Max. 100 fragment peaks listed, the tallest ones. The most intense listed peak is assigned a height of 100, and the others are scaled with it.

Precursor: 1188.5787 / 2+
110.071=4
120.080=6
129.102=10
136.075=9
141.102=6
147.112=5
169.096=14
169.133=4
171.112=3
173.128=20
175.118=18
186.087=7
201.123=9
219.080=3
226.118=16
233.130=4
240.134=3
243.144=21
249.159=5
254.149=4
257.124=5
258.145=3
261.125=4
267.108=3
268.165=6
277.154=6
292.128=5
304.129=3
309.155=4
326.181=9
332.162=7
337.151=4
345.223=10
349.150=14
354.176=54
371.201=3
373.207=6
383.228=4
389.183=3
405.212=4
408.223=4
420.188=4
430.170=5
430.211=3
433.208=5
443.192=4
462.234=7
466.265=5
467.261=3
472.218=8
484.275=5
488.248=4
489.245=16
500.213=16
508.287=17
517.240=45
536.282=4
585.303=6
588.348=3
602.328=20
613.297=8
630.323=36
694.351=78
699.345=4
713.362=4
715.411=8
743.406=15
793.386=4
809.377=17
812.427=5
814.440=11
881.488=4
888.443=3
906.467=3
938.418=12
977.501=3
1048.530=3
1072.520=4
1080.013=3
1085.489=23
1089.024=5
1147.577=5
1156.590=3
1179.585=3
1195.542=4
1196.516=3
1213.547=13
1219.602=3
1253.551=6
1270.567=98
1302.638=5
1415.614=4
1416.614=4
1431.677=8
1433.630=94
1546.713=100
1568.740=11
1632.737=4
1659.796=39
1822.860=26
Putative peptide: TVPAGQYILYGQFEDGEYGIR
Posterior probability: 99%
Mods: none
Elemental formula: C109H158N26O34
Calculated monoisotopic mass: 2375.1434 Da
Precursor error: -0.2 ppm
Matched intensity: 72%
Bond coverage: 14 of 20
Residues whose order the peaks leave open: T1-V2, P3-Q6, G16-E17, G19-I20
Interpreted peaks: 120.080 (immonium F); 136.075 (immonium Y); 141.102 (PA-28 internal); 169.096 (PA internal); 171.112 (GI internal); 173.128 (a2); 175.118 (y1); 186.087 (GQ internal); 201.123 (b2); 226.118 (PAG internal); 249.159 (YI-28 internal); 257.124 (AGQ internal); 268.165 (VPA internal); 277.154 (YI internal); 292.128 (QY internal); 345.223 (y3); 349.150 (GQY internal); 354.176 (PAGQ internal); 405.212 (QYI internal); 408.223 (b5-18); 420.188 (AGQY internal); 462.234 (GQYI internal); 508.287 (y4); 517.240 (PAGQY internal); 536.282 (b6-18); 630.323 (PAGQYI internal); 694.351 (y6); 699.345 (b7-18); 809.377 (y7); 812.427 (b8-18); 938.418 (y8); 1080.013 (y19-17^2); 1085.489 (y9); 1195.542 (y10-18); 1196.516 (y10-17); 1213.547 (y10); 1253.551 (y11-17); 1270.567 (y11); 1415.614 (y12-18); 1416.614 (y12-17); 1433.630 (y12); 1546.713 (y13); 1659.796 (y14); 1822.860 (y15)

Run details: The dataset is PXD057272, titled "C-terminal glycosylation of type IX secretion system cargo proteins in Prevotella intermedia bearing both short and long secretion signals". The sample was obtained from Prevotella intermedia ATCC 25611 = DSM 20706. Recorded for this sample: strain: ATCC 25611; medium: brain-heart infusion and tryptic soy broth with hemin, vitamin K and cysteine; time: 24 h growth. The peptides come from proteins digested with trypsin. Note that the instrument was Orbitrap Fusion Lumos.